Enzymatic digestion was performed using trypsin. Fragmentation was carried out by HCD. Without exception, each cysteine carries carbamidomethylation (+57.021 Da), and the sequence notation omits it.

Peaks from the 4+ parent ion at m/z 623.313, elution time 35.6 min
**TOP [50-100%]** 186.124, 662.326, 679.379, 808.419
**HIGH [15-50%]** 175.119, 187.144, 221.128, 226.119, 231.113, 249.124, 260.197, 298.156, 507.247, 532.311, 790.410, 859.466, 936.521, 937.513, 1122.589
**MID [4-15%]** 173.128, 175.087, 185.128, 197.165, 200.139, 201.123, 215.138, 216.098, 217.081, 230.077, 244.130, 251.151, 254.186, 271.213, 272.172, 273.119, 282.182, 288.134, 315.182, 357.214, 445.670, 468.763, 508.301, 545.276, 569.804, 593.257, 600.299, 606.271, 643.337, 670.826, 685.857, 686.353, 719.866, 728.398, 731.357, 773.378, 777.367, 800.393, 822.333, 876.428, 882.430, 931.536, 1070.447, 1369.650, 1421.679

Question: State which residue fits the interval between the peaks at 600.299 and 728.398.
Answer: gap=128.099; residue=lysine (K); residue mass=128.095

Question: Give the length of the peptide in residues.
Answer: It contains 20 residues.

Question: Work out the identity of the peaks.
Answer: 260.197 [y2 +IK] | 532.311 [y5 +GTN] | 679.379 [y6 +F] | 808.419 [y7 +E] | 936.521 [y8 +K] | 468.763 [y8++] | 1122.589 [y9 +W] | 685.857 [y11++ +TF] | 800.393 [y13++ +ND] | 600.299 [b5] | 728.398 [b6 +K] | 357.214 [y3-NH3] | 790.410 [y7-H2O] | 273.119 [internal GTN]

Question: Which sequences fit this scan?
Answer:
  [+43.0058]-KIADEKYNDTFWKEFGTNIK (0.99)

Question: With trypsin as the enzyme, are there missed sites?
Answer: 3 missed, following K1, K6 and K13.

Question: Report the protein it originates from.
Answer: Putative endoplasmin-like protein (HSP90B2P, Q58FF3), residues 131 to 150.

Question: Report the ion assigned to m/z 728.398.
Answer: m/z 728.398 is identified as b6, representing the first 6 residues (KIADEK), charge 1+.